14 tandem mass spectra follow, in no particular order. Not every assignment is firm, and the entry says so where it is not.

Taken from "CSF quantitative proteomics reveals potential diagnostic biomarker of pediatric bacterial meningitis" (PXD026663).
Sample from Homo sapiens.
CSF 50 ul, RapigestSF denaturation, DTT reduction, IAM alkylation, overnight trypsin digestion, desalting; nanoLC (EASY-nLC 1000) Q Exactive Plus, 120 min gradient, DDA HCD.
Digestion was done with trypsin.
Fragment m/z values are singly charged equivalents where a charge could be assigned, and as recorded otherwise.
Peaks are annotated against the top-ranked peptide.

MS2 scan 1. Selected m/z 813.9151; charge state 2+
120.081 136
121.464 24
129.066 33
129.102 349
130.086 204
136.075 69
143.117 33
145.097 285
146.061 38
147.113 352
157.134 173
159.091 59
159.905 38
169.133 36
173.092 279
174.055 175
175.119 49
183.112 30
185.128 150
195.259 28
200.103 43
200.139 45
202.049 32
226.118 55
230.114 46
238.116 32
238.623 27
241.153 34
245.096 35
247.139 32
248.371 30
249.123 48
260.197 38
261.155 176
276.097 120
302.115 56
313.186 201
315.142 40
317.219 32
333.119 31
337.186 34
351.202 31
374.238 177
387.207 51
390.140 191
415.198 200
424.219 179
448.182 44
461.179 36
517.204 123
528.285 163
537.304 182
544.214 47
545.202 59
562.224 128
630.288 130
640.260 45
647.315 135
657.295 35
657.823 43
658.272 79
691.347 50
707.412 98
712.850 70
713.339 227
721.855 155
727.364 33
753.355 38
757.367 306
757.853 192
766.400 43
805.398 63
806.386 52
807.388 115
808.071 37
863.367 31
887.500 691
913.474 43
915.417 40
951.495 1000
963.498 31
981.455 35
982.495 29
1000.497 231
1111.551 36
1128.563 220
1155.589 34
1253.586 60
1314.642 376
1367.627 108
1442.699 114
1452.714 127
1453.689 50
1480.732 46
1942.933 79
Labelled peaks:
* 147.113 = y1 +K
* 260.197 = y2 +L
* 317.219 = y3 +G
* 374.238 = y4 +G
* 766.400 = y7 +QLE(na)
* 913.474 = y8 +F
* 1000.497 = y9 +S
* 1128.563 = y10 +Q
* 1314.642 = y11 +W
* 657.823 = y11^2
* 1442.699 = y12 +Q
* 721.855 = y12^2
* 757.367 = y13^2 +A
* 185.128 = b2 +IA
* 313.186 = b3 +Q
* 1253.586 = b10
* 1367.627 = b12 +GG
* 1480.732 = b13 +L
* 129.102 = y1-H2O
* 130.086 = y1-NH3
* 982.495 = y9-H2O
* 1111.551 = y10-NH3
* 712.850 = y12-H2O^2
* 713.339 = y12-NH3^2
* 157.134 = a2
* 1452.714 = a13
* 805.398 = parent-NH3^2
* 120.081 = imm(F)
* 159.091 = imm(W)
Suggested sequence: IAQWQSFQLEGGLK with a sodium ion in place of a proton (+21.982 Da); the site is not settled
P(correct): 0.90

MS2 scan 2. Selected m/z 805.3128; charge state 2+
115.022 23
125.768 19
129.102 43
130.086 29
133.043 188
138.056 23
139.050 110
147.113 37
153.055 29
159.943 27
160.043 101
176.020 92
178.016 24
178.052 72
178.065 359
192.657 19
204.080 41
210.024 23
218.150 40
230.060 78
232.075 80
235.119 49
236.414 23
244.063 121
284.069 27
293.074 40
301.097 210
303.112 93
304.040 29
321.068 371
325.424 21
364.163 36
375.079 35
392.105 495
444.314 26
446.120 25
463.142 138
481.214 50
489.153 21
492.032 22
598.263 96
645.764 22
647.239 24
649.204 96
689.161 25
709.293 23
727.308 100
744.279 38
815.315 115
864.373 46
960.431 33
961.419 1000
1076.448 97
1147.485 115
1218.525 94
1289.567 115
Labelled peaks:
* 147.113 = y1 +K
* 218.150 = y2 +A
* 727.308 = y5 +E(cam)C(cam)Y
* 864.373 = y6 +H
* 961.419 = y7 +P
* 481.214 = y7^2
* 1076.448 = y8 +D
* 1147.485 = y9 +A
* 1218.525 = y10 +A
* 1289.567 = y11 +A
* 321.068 = b2 +C(cam)C(cam)
* 392.105 = b3 +A
* 463.142 = b4 +A
* 649.204 = b6 +AD
* 129.102 = y1-H2O
* 130.086 = y1-NH3
* 709.293 = y5-H2O
* 133.043 = a1
* 293.074 = a2
* 204.080 = int. C(cam)A-CO
* 232.075 = int. C(cam)A
* 235.119 = int. PH
* 303.112 = int. C(cam)AA
* 744.279 = int. PHE(cam)C(cam)Y
* 815.315 = int. PHE(cam)C(cam)YA
Suggested sequence: C(cam)C(cam)AAADPHE(cam)C(cam)YAK
P(correct): 0.45

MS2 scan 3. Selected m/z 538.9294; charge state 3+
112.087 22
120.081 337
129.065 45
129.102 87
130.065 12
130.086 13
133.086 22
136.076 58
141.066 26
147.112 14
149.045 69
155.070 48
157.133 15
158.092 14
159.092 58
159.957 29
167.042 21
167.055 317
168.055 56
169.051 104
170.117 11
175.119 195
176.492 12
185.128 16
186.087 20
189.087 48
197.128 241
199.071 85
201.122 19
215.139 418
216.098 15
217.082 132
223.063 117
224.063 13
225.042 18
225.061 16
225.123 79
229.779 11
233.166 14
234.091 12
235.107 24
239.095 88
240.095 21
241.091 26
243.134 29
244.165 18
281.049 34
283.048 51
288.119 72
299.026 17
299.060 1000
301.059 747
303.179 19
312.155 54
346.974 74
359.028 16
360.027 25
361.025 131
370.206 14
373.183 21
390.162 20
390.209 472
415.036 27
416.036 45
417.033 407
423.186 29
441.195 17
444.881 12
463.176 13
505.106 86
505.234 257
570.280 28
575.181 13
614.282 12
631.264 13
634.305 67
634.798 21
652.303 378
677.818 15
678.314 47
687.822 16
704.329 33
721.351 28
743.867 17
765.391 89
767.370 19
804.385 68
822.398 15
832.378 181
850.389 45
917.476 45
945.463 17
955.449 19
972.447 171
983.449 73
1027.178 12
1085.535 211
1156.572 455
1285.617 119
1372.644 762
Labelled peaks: no assignments
Suggested sequence: no confident match

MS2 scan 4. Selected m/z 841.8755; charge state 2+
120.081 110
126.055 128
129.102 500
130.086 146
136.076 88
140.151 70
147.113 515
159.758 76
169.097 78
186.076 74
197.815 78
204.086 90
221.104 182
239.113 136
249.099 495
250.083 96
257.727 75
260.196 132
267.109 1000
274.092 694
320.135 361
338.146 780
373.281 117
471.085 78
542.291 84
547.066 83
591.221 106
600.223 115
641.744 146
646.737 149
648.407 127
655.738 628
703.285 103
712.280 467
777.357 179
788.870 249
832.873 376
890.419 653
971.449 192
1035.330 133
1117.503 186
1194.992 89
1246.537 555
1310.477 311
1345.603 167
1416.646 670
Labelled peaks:
* 147.113 = y1 +K
* 260.196 = y2 +L
* 373.281 = y3 +L
* 648.407 = y5 +FQ
* 1117.503 = y9
* 1246.537 = y10 +E
* 1345.603 = y11 +V
* 1416.646 = y12 +A
* 777.357 = y13^2 +H
* 267.109 = b2 +EH
* 338.146 = b3 +A
* 1310.477 = b11
* 655.738 = b11^2
* 712.280 = b12^2 +L
* 129.102 = y1-H2O
* 130.086 = y1-NH3
* 249.099 = b2-H2O
* 320.135 = b3-H2O
* 646.737 = b11-H2O^2
* 239.113 = a2
* 832.873 = parent-H2O^2
* 120.081 = imm(F)
Suggested sequence: EHAVEGDC(cam)DFQLLK and a sodium ion in place of a proton (+21.982 Da), position not fixed by the fragments
P(correct): 0.90

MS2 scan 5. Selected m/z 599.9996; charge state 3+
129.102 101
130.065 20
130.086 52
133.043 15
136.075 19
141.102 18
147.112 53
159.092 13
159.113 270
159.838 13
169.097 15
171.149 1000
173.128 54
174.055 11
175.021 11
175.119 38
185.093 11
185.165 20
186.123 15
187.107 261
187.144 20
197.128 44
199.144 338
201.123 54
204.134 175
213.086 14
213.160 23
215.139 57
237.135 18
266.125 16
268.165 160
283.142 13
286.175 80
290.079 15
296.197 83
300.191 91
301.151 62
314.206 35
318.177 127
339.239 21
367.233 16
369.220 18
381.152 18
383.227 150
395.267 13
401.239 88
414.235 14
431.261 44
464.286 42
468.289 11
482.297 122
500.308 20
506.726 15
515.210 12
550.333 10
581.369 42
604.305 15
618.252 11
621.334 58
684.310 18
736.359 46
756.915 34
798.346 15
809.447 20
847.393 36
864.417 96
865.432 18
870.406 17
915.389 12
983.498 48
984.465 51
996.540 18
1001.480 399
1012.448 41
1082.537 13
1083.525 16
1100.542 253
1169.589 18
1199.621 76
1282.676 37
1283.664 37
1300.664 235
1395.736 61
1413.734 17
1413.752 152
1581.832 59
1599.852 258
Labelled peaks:
* 147.112 = y1 +K
* 204.134 = y2 +G
* 318.177 = y3 +N
* 431.261 = y4 +L
* 621.334 = y5 +W(kyn)
* 736.359 = y6 +D
* 864.417 = y7 +Q
* 1001.480 = y8 +H
* 1100.542 = y9 +V
* 1199.621 = y10 +V
* 1300.664 = y11 +T
* 1413.752 = y12 +L
* 756.915 = y13^2 +V
* 1599.852 = y14 +S
* 199.144 = b2 +VV
* 286.175 = b3 +S
* 129.102 = y1-H2O
* 130.086 = y1-NH3
* 186.123 = y2-H2O
* 187.107 = y2-NH3
* 301.151 = y3-NH3
* 414.235 = y4-NH3
* 604.305 = y5-NH3
* 847.393 = y7-NH3
* 984.465 = y8-NH3
* 1082.537 = y9-H2O
* 1083.525 = y9-NH3
* 1395.736 = y12-H2O
* 1581.832 = y14-H2O
* 268.165 = b3-H2O
* 367.233 = b4-H2O
* 581.369 = b6-H2O
* 171.149 = a2
* 173.128 = int. TV-CO
* 185.165 = int. VL-CO
* 187.144 = int. LT-CO
* 197.128 = int. LT-H2O
* 201.123 = int. TV
* 213.160 = int. VL
* 215.139 = int. LT
* 237.135 = int. VH
* 266.125 = int. HQ
* 296.197 = int. VLT-H2O
* 300.191 = int. SVL
* 314.206 = int. VLT
* 381.152 = int. HQD
* 401.239 = int. SVLT
* 159.092 = imm(W)
Suggested sequence: VVSVLTVVHQDW(kyn)LNGK
P(correct): 0.90

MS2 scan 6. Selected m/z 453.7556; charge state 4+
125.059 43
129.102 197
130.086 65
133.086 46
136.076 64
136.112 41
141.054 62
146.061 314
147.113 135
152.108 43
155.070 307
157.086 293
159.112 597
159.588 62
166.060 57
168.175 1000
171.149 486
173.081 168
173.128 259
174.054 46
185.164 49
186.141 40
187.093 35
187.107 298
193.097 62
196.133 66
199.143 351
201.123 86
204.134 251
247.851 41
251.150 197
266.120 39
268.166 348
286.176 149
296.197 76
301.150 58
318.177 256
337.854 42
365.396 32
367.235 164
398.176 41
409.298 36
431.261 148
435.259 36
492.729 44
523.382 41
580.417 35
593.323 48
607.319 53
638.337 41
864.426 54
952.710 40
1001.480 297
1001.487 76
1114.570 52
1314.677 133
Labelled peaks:
* 147.113 = y1 +K
* 204.134 = y2 +G
* 318.177 = y3 +N
* 431.261 = y4 +L
* 864.426 = y7 +QDW(kyn)
* 1001.480 = y8 +H
* 1114.570 = y9 +L
* 607.319 = y10^2 +V
* 1314.677 = y11 +T
* 199.143 = b2 +VV
* 286.176 = b3 +S
* 129.102 = y1-H2O
* 130.086 = y1-NH3
* 187.107 = y2-NH3
* 301.150 = y3-NH3
* 492.729 = y8-NH3^2
* 268.166 = b3-H2O
* 367.235 = b4-H2O
* 171.149 = a2
* 173.128 = int. TV-CO
* 201.123 = int. TV
* 251.150 = int. LH
Suggested sequence: VVSVLTVLHQDW(kyn)LNGK
P(correct): 0.85

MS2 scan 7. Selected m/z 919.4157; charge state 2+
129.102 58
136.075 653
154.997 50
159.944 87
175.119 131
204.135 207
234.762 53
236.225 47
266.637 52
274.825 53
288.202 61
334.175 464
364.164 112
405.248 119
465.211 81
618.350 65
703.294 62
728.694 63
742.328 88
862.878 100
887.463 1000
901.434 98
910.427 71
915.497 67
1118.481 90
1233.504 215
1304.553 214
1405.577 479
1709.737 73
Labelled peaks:
* 204.135 = y2 +GK
* 364.164 = y3 +C(cam)
* 465.211 = y4 +T
* 910.427 = y9
* 1118.481 = y11 +GE(na)
* 1233.504 = y12 +D
* 1304.553 = y13 +A
* 1405.577 = y14 +T
* 703.294 = y14^2
* 862.878 = y17^2 +GYV
* 334.175 = b3 +LGY
* 129.102 = y1-H2O
* 136.075 = imm(Y)
Suggested sequence: LGYVTADGETSGSITC(cam)GK plus a sodium ion in place of a proton (+21.982 Da), site not determined
P(correct): 0.90

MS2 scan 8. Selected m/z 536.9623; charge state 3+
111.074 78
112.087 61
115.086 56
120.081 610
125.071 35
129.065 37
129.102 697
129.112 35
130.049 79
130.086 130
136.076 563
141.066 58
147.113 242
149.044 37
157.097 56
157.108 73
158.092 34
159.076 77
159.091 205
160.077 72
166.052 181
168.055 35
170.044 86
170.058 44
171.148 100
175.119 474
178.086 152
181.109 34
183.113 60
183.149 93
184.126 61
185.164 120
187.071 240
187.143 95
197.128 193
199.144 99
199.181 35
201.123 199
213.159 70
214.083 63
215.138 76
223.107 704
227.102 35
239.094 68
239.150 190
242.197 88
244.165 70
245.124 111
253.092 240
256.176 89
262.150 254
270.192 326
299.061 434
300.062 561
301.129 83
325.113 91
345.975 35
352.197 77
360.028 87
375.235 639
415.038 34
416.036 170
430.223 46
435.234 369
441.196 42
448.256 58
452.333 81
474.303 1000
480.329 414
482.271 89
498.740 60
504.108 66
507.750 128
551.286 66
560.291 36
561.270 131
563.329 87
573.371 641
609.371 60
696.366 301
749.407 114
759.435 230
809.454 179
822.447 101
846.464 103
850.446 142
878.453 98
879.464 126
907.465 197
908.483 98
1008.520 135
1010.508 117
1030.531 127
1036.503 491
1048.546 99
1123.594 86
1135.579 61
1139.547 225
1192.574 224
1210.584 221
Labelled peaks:
* 175.119 = y1 +R
* 262.150 = y2 +S
* 375.235 = y3 +L
* 474.303 = y4 +V
* 573.371 = y5 +V
* 759.435 = y7 +GE
* 846.464 = y8 +S
* 270.192 = b2 +RI
* 184.126 = b3^2 +P
* 480.329 = b4 +I
* 609.371 = b5 +E
* 850.446 = b8 +D(-h2o)GS
* 907.465 = b9 +G
* 1036.503 = b10 +E
* 1135.579 = b11 +V
* 157.108 = y1-H2O
* 158.092 = y1-NH3
* 245.124 = y2-NH3
* 129.112 = a1
* 242.197 = a2
* 452.333 = a4
* 822.447 = a8
* 879.464 = a9
* 112.087 = imm(R-NH3)
Suggested sequence: RIPIED(-h2o)GSGEVVLSR
P(correct): 0.85

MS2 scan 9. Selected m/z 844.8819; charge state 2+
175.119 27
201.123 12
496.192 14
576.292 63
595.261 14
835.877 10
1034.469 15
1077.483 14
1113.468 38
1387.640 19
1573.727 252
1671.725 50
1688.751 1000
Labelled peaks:
* 175.119 = y1 +R
* 576.292 = y6
* 1387.640 = y14
* 1573.727 = y15 +W
* 496.192 = b4
* 595.261 = b5 +V
* 1113.468 = b10
* 1077.483 = y11-NH3
* 835.877 = parent-H2O^2
* 1688.751 = parent
Suggested sequence: DWHGVPGQVDAAMAGR with a sodium ion in place of a proton (+21.982 Da); the site is not settled
P(correct): 0.40

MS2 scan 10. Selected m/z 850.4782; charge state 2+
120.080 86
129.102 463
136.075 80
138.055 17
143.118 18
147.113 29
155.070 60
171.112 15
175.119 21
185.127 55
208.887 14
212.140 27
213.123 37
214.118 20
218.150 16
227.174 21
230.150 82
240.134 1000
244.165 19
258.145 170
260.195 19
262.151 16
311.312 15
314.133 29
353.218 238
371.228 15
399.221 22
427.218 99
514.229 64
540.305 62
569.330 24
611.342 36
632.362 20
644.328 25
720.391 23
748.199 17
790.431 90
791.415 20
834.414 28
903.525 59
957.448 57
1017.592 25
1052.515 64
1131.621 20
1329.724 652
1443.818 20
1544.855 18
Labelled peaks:
* 147.113 = y1 +K
* 260.195 = y2 +I
* 632.362 = y6
* 790.431 = y8 +AS
* 903.525 = y9 +I
* 1131.621 = y11 +DL
* 1329.724 = y13 +PT
* 258.145 = b2 +(cam)-VT
* 371.228 = b3 +I
* 569.330 = b5 +PT
* 240.134 = b2-H2O
* 353.218 = b3-H2O
* 129.102 = a1
* 230.150 = a2
* 185.127 = int. IA
* 227.174 = int. LI
* 314.133 = int. PTD
* 399.221 = int. GDII
* 427.218 = int. IPTD
* 540.305 = int. PTDLI
* 611.342 = int. PTDLIA
Suggested sequence: (cam)-VTIPTDLIASSGDIIK
P(correct): 0.70

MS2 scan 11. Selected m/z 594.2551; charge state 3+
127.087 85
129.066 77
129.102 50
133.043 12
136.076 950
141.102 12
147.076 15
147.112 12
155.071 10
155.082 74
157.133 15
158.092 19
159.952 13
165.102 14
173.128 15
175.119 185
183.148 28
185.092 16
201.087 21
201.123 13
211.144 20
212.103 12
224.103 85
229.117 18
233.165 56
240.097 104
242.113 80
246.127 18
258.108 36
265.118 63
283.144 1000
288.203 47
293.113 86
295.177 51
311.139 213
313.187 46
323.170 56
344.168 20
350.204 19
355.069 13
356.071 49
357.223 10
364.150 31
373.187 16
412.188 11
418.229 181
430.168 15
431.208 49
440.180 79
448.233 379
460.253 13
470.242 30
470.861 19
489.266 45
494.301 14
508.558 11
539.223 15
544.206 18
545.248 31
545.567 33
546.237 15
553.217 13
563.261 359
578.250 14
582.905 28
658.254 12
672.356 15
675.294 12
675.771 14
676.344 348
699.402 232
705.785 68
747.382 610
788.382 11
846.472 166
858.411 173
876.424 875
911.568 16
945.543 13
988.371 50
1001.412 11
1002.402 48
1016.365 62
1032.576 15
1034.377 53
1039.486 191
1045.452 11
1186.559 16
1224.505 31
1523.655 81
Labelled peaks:
* 175.119 = y1 +R
* 288.203 = y2 +L
* 448.233 = y3 +C(cam)
* 563.261 = y4 +D
* 676.344 = y5 +L
* 747.382 = y6 +A
* 876.424 = y7 +E
* 1039.486 = y8 +Y
* 1186.559 = y9 +F
* 705.785 = y11^2 +GE(ca)
* 470.861 = y11^3
* 1523.655 = y12 +L
* 508.558 = y12^3
* 258.108 = b2 +EQ
* 1034.377 = b8
* 158.092 = y1-NH3
* 431.208 = y3-NH3
* 545.248 = y4-H2O
* 546.237 = y4-NH3
* 858.411 = y7-H2O
* 240.097 = b2-H2O
* 1016.365 = b8-H2O
* 201.087 = int. EA
* 201.123 = int. LD-CO
* 229.117 = int. LD
* 265.118 = int. YE-CO
* 283.144 = int. FY-CO
* 293.113 = int. YE
* 311.139 = int. FY
* 364.150 = int. YEA
* 440.180 = int. FYE
* 133.043 = imm(C(cam))
* 136.076 = imm(Y)
Suggested sequence: EQLGEFYEALDC(cam)LR with a calcium ion in place of two protons (+37.947 Da) (unlocalised)
P(correct): 0.90

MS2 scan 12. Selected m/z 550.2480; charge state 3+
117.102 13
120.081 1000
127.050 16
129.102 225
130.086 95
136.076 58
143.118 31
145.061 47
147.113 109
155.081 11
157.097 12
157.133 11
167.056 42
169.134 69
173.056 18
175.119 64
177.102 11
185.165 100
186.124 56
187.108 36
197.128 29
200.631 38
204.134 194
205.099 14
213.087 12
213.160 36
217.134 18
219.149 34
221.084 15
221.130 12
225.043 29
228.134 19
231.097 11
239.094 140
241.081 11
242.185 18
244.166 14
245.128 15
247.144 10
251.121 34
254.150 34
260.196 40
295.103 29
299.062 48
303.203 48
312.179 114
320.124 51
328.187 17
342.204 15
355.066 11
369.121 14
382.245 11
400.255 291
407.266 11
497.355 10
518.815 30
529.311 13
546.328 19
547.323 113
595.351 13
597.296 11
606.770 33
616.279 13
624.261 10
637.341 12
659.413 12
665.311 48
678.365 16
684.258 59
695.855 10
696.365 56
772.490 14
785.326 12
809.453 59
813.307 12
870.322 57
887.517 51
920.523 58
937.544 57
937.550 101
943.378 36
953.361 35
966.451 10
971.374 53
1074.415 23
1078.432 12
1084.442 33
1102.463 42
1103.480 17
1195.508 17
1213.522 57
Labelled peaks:
* 147.113 = y1 +K
* 204.134 = y2 +G
* 303.203 = y3 +V
* 400.255 = y4 +P
* 200.631 = y4^2
* 547.323 = y5 +F
* 678.365 = y6 +M
* 665.311 = y12^2
* 173.056 = b2 +DG
* 320.124 = b3 +F
* 684.258 = b6 +VQD(na)
* 813.307 = b7 +E
* 870.322 = b8 +G
* 971.374 = b9 +T
* 129.102 = y1-H2O
* 130.086 = y1-NH3
* 186.124 = y2-H2O
* 187.108 = y2-NH3
* 382.245 = y4-H2O
* 1213.522 = y11-NH3
* 606.770 = y11-H2O^2
* 953.361 = b9-H2O
* 145.061 = a2
* 943.378 = a9
* 157.097 = int. VG
* 169.134 = int. PV-CO
* 177.102 = int. GF-CO
* 197.128 = int. PV
* 205.099 = int. GF
* 217.134 = int. FP-CO
* 219.149 = int. FV-CO
* 228.134 = int. VQ
* 245.128 = int. FP
* 247.144 = int. FV
* 254.150 = int. PVG
* 120.081 = imm(F)
Suggested sequence: DGFVQDEGTMFPVGK plus a sodium ion in place of a proton (+21.982 Da), site not determined
P(correct): 0.90

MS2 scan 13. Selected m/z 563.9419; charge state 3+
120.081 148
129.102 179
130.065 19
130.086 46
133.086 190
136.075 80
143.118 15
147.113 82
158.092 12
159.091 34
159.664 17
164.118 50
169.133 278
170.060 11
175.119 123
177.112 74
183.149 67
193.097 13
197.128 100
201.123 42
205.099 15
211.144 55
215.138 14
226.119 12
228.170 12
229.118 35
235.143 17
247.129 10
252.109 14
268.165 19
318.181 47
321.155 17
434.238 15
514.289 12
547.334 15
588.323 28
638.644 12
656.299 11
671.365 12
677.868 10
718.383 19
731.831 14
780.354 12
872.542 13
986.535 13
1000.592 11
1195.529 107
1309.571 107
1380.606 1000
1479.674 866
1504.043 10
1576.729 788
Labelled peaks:
* 175.119 = y1 +R
* 588.323 = y4 +NWL
* 1195.529 = y9
* 1309.571 = y10 +N
* 1380.606 = y11 +A
* 1479.674 = y12 +V
* 1576.729 = y13 +P
* 211.144 = b2 +LP
* 158.092 = y1-NH3
* 731.831 = y12-NH3^2
* 780.354 = y13-NH3^2
* 183.149 = a2
* 169.133 = int. PV-CO
* 197.128 = int. PV
* 226.119 = int. PQ
* 268.165 = int. PVA
* 159.091 = imm(W)
Suggested sequence: LPVANPQAC(cam)ENWLR, carrying a sodium ion in place of a proton (+21.982 Da) at an undetermined site
P(correct): 0.90

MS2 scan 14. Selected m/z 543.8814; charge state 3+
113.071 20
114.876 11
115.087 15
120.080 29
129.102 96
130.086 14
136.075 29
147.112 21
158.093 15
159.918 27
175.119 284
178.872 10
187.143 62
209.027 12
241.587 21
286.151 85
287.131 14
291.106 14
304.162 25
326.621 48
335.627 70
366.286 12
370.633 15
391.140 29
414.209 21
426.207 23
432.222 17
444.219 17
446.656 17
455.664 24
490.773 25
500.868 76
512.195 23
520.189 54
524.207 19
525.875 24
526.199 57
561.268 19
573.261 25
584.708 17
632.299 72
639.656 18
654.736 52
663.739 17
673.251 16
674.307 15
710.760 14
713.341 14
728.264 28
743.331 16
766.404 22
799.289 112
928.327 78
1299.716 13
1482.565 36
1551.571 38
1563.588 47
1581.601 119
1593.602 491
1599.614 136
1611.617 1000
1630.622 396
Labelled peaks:
* 175.119 = y1 +R
* 304.162 = y2 +E
* 432.222 = y3 +Q
* 561.268 = y4 +E
* 632.299 = y5 +A
* 799.289 = y6 +E(ca)
* 928.327 = y7 +E
* 500.868 = y12^3
* 444.219 = b4
* 573.261 = b5 +E
* 287.131 = b5^2
* 663.739 = b11^2
* 728.264 = b12^2 +E
* 158.093 = y1-NH3
* 286.151 = y2-H2O
* 414.209 = y3-H2O
* 391.140 = y6-H2O^2
* 455.664 = y7-H2O^2
* 520.189 = y8-H2O^2
* 584.708 = y9-H2O^2
* 1482.565 = y12-H2O
* 426.207 = b4-H2O
* 654.736 = b11-H2O^2
Suggested sequence: ESAREEEEAEQER + a calcium ion in place of two protons (+37.947 Da) (site open)
P(correct): 0.90